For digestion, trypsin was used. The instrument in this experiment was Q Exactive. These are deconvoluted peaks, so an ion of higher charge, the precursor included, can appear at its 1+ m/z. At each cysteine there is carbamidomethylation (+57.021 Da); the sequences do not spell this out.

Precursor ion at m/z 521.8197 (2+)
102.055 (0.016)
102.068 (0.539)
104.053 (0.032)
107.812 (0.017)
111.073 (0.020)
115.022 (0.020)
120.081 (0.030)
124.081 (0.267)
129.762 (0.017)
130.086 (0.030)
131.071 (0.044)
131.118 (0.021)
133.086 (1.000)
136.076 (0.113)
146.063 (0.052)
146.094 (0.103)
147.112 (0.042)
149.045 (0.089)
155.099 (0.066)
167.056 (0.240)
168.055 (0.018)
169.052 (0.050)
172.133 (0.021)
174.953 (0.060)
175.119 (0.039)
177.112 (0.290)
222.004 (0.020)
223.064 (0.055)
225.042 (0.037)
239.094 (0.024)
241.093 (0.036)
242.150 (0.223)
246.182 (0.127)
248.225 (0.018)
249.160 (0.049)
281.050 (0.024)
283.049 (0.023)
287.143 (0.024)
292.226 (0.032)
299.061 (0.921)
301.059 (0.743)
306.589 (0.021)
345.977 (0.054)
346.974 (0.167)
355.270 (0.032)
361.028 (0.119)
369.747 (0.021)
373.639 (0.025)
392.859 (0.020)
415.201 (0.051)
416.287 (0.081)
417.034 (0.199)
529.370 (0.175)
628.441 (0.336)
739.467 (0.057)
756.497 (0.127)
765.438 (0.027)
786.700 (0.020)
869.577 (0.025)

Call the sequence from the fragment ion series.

Charge 2+ and m/z 521.8197 put the neutral mass of the precursor at 1041.625 Da.

In the y series, reading runs from the C-terminus and begins at water plus a proton (19.018):
y1 147.112: +128.094 = K
y2 246.182: +99.070 = V
y4 416.287: +170.105 = tentatively A + V, or G + L/I, order unknown
y5 529.370: +113.083 = L/I
y6 628.441: +99.071 = V
y7 756.497: +128.056 = Q
y8 869.577: +113.080 = L/I
Whole peptide (MH+) minus the last y ion: 173.06 = M with the terminal +42.01

From the N-terminus, the b series, with one proton (1.007) as its origin:
b? 287.143: +286.136 = a stretch that the mass alone does not identify
b? 415.201: +128.058 = Q

What the steps support is [Acetyl]-MLQVL[170.105 Da]VK; they leave the rest open. Any L could be I.

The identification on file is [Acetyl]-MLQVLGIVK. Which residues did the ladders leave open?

GI weighs 170.106, for the gap of 170.105.
Calculated mass 1041.626 Da; observed 1041.625 Da.

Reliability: near certain
Peak labels: imm(M) (104.053), y1-NH3 (130.086), a1 (146.063), y1 (147.112), y2 (246.182), b2 (287.143), b3 (415.201), y4 (416.287), y5 (529.370), y6 (628.441), y7-NH3 (739.467), y7 (756.497), y8 (869.577)